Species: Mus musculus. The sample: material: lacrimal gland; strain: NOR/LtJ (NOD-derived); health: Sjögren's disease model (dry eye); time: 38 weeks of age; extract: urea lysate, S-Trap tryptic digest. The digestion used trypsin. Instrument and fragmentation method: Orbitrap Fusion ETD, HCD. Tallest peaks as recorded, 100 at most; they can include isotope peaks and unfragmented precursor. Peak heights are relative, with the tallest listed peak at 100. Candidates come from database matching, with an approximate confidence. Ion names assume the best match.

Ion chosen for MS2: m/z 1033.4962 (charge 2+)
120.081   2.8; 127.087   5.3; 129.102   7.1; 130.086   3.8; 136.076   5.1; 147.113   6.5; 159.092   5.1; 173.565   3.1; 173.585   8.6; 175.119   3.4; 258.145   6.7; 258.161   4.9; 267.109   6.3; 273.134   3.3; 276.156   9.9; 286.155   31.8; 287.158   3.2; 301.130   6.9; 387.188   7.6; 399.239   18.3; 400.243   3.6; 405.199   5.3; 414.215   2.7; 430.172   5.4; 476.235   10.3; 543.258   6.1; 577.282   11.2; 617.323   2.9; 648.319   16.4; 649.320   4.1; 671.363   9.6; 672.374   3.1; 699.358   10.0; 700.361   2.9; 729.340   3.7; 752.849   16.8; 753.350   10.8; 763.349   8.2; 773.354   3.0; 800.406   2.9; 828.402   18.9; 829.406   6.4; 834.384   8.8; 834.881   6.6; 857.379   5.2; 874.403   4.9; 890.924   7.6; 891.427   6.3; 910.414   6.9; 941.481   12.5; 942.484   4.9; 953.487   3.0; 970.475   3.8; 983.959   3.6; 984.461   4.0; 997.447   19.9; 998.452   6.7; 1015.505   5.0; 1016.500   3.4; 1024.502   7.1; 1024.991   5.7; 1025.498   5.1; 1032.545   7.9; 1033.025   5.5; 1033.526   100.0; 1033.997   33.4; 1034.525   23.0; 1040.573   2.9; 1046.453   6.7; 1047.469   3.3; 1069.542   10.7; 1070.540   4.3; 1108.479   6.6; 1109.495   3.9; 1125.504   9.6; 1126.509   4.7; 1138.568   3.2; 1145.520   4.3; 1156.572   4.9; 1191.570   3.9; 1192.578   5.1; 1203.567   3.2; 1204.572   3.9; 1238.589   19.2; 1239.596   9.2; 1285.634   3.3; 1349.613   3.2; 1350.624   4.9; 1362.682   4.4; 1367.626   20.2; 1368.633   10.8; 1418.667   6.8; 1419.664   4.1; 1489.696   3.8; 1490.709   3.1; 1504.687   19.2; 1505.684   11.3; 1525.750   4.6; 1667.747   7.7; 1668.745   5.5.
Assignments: 120.081 is immonium F, 129.102 is y1-H2O, 130.086 is y1-NH3, 136.076 is immonium Y, 147.113 is y1, 159.092 is immonium W, 258.145 is y2-H2O, 258.161 is a2, 267.109 is internal HE, 273.134 is internal YH-CO, 276.156 is y2, 286.155 is b2, 287.158 is b2 M+1, 301.130 is internal YH, 387.188 is y3-H2O, 399.239 is b3, 400.243 is b3 M+1, 405.199 is y3, 414.215 is internal LYH, 430.172 is internal YHE, 476.235 is y4, 543.258 is internal LYHE, 577.282 is y5, 648.319 is y6, 649.320 is y6 M+1, 671.363 is a5, 699.358 is b5, 700.361 is b5 M+1, 752.849 is y13 2+, 753.350 is y13 2+ M+1, 763.349 is y7, 800.406 is a6, 828.402 is b6, 829.406 is b6 M+1, 834.384 is y14 2+, 834.881 is y14 2+ M+1, 890.924 is y15 2+, 891.427 is y15 2+ M+1, 910.414 is y8, 941.481 is b7, 942.484 is b7 M+1, 983.959 is y16 2+, 984.461 is y16 2+ M+1, 997.447 is y9, 998.452 is y9 M+1, 1024.502 is precursor-H2O 2+, 1024.991 is precursor-NH3 2+, 1025.498 is precursor-NH3 2+ M+1, 1069.542 is b8, 1070.540 is b8 M+1, 1108.479 is y10-NH3, 1125.504 is y10, 1126.509 is y10 M+1, 1138.568 is b9-H2O, 1156.572 is b9, 1238.589 is y11, 1239.596 is y11 M+1, 1285.634 is b10-H2O, 1349.613 is y12-H2O, 1350.624 is y12-NH3, 1367.626 is y12, 1368.633 is y12 M+1, 1418.667 is b11, 1419.664 is b11 M+1, 1489.696 is b12, 1490.709 is b12 M+1, 1504.687 is y13, 1505.684 is y13 M+1, 1667.747 is y14, 1668.745 is y14 M+1
Top hit: VWLYHELQSFDATAEEK 99%
Formula: C95H136N22O30
Error: -0.7 ppm
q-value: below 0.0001
Order taken from the database: none